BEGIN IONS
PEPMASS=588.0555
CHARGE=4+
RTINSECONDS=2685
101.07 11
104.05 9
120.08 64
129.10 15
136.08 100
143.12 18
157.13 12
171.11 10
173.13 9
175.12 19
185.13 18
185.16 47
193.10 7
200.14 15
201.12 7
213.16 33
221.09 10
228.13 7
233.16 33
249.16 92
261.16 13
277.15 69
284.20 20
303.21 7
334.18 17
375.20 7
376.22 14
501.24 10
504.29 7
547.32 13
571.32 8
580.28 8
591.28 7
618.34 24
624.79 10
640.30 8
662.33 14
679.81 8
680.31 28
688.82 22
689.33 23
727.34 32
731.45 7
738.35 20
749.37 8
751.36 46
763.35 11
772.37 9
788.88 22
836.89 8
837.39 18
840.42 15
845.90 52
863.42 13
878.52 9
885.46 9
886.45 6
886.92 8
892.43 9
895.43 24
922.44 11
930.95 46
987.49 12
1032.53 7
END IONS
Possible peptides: {"YLVLAVNTVQN(deam)KEGNC(cam)EKRL": "45%", "YLVLAVNTVQNKEGN(deam)C(cam)EKRL": "40%", "something unlisted": "15%"}
Taxon: Homo sapiens
Identified fragments for the first candidate: 136.08 is imm Y; 200.14 is y3-NH3 2+; 249.16 is a2; 277.15 is b2; 624.79 is y10 2+; 679.81 is y11-H2O 2+; 680.31 is y11-NH3 2+; 688.82 is y11 2+; 689.33 is y11 2+ 13C; 738.35 is y12 2+; 788.88 is y13 2+; 836.89 is y14-H2O 2+; 837.39 is y14-NH3 2+; 845.90 is y14 2+; 886.92 is y15-NH3 2+; 895.43 is y15 2+; 922.44 is y16-NH3 2+; 930.95 is y16 2+; 987.49 is y17 2+

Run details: The sample analysed here came from Homo sapiens. Sample conditions: extract: K-GG peptide immunoprecipitation; dose: 15 mg protein input. These are HCD spectra.